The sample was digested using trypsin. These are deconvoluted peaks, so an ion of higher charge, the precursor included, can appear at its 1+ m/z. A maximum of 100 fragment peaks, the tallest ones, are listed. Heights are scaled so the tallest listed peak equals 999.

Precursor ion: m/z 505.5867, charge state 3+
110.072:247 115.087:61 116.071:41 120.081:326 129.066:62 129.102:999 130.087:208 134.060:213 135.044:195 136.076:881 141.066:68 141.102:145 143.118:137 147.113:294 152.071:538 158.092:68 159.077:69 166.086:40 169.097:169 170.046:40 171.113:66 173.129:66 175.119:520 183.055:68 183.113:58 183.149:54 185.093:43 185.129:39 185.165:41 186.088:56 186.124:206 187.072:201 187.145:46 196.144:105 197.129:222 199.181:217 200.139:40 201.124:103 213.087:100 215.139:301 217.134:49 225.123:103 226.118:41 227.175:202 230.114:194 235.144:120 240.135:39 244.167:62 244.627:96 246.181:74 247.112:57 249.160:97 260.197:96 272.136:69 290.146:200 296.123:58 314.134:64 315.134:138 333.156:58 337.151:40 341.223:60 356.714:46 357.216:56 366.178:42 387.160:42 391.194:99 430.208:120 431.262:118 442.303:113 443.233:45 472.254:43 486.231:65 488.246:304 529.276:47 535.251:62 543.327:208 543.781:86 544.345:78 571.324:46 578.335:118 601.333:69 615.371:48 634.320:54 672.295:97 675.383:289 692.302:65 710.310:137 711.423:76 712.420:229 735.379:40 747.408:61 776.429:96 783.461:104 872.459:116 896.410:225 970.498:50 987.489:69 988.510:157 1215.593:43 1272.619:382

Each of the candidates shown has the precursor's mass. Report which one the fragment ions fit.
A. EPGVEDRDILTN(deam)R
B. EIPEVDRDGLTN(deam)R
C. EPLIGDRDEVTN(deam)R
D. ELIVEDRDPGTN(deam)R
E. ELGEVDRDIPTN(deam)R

E - ELGEVDRDIPTN(deam)R.

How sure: firm, 99%
Assignments:
158.092 → y1-NH3
175.119 → y1
215.139 → a2
225.123 → b2-H2O
244.627 → y4^2+
272.136 → y2-H2O
290.146 → y2
391.194 → y3
488.246 → y4
543.781 → y9^2+
601.333 → y5
872.459 → y7
896.410 → b8-H2O
987.489 → y8
1215.593 → y10
1272.619 → y11